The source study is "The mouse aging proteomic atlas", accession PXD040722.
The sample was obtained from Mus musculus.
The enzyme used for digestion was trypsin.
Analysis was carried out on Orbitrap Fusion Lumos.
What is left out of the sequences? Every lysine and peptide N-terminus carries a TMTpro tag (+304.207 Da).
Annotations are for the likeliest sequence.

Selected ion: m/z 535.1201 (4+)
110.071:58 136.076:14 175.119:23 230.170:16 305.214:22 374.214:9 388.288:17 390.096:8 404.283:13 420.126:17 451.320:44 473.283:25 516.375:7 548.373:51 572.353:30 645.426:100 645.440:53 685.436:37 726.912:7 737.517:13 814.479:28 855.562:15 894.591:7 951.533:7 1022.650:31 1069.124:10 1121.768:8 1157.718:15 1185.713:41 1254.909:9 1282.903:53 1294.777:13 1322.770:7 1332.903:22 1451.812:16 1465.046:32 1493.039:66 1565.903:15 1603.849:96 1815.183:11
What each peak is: 451.320 y1; 548.373 y2; 645.426 y3; 855.562 y5; 737.517 b1; 1282.903 b3; 1493.039 b5; 1254.909 a3; 1465.046 a5; 305.214 tag ion
Putative peptide: KLKPLPPK - 99%
Mass error: +0.4 ppm; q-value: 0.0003; Protein match: Titin (Ttn, A2ASS6); Residues whose order the peaks leave open: L2-K3, P4-L5